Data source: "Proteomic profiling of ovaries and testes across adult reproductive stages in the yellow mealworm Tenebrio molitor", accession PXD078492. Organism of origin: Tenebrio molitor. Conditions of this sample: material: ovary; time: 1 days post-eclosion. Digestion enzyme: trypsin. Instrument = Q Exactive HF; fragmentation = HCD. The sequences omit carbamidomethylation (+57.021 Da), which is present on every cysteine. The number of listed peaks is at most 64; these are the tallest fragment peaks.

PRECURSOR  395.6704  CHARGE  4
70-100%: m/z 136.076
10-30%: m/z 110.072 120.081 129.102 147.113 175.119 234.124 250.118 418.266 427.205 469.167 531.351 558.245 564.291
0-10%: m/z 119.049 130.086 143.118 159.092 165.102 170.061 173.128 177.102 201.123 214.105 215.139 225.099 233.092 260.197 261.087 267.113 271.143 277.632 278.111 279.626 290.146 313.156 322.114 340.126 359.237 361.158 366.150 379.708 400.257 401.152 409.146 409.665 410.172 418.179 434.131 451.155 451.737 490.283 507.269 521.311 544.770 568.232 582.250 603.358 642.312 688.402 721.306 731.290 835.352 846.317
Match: DSHEIYNYMHDR (very strong)
Modifications: none; Elemental formula: C67H94N20O23S; Monoisotopic mass: 1578.6521 Da; Mass error: +0.2 ppm; Backbone bonds with an ion: 9 of 11; Observed mass: 1578.652 Da
Matched peaks:
  136.08 Imm-Y
  427.21 y3
  175.12 y1
  558.25 y4
  469.17 b4
  110.07 Imm-H
  250.12 internal YN-CO
  340.13 b3
  290.15 y2
  721.31 y5
  278.11 internal YN
  214.11 y3(2+)
  418.18 y6(2+)
  225.10 internal SH
  361.16 y5(2+)
  409.67 y6-NH3(2+)
  322.11 b3-H2O
  835.35 y6
  582.25 b5
  568.23 b9-H2O(2+)
  451.16 b4-H2O
  279.63 y4(2+)